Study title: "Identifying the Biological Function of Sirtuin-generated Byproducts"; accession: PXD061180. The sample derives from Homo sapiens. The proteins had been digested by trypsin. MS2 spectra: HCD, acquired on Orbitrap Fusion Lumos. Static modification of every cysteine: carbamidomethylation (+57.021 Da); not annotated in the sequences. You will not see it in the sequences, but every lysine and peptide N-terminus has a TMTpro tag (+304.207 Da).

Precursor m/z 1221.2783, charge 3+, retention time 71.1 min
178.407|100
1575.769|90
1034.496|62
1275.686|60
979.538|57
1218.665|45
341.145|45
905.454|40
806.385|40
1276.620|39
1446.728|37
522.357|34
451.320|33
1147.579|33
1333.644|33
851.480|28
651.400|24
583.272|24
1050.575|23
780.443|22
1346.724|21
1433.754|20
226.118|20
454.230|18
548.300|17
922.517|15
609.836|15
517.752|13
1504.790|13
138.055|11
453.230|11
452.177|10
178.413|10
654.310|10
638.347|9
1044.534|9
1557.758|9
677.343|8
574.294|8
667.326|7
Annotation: y1 (451.320) | y2 (522.357) | y3 (651.400) | y4 (780.443) | y5 (851.480) | y6 (922.517) | y7 (979.538) | y8 (1050.575) | y10 (1218.665) | y10++ (609.836) | y11 (1275.686) | y11++ (638.347) | y12 (1346.724) | y13 (1433.754) | y14 (1504.790) | y28++ (1557.758) | b3 (548.300) | b4 (677.343) | b5 (806.385) | b6 (905.454) | b7 (1034.496) | b8 (1147.579) | b9 (1276.620) | b10 (1333.644) | b11 (1446.728) | b12 (1575.769) | internal PQ (226.118) | internal PQD (341.145) | internal PQDL (454.230) | internal PQDLE (583.272) | internal PQDLEA (654.310)
Putative peptide: GADEEVELEGLEPQDLEASAGPAAGAAEEAK
Match confidence: confident
Alternatives: none
Modified residues: only the fixed ones
Molecular formula: C143[13C]14H251N35[15N]4O60
Calculated mass: 3660.8140 Da
Precursor mass error: -0.2 ppm
Explained intensity: 84%
Bonds covered: 23 of 30
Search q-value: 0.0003
Protein's organism: Homo sapiens
Residues whose order the peaks leave open: G1-D3, P13-E17, P22-A23